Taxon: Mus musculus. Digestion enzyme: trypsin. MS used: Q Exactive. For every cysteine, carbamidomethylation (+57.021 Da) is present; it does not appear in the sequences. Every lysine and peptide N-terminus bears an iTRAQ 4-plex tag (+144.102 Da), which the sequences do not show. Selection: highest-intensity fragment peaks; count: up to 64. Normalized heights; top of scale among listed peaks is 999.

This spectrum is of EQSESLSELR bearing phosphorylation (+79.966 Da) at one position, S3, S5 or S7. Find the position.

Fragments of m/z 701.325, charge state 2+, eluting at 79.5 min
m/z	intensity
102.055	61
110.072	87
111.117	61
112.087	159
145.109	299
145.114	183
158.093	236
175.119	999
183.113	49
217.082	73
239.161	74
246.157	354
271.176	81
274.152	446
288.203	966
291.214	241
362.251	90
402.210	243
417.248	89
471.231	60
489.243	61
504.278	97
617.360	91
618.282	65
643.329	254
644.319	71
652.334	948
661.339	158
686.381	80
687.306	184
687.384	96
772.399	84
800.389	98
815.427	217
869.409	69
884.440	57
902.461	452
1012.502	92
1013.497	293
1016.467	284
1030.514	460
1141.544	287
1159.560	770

Ion evidence (b3 at 489.243 and b4 at 618.282) fits S5, not S3. ion(s): y4 at 504.278 and y5 at 617.360 | fits: S5 | does not fit: S7. The position is S5, as in EQSES[+79.9663]LSELR.

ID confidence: very high, 99%
Ions assigned: imm E = 102.055, imm R-NH3 = 112.087, tag ion = 145.109, y1-NH3 = 158.093, y1 = 175.119, internal-SE = 217.082, a1 = 246.157, y2-NH3 = 271.176, b1 = 274.152, y2 = 288.203, b2 = 402.210, y3 = 417.248, b3-H2O = 471.231, b3 = 489.243, y4 = 504.278, y5 = 617.360, b4 = 618.282, parent-H3PO4++ = 652.334, y6-H3PO4 = 686.381, b5-H3PO4 = 687.306, b6-H3PO4 = 800.389, y7-H3PO4 = 815.427, y8-H3PO4 = 902.461, b8-H3PO4 = 1016.467, y9-H3PO4 = 1030.514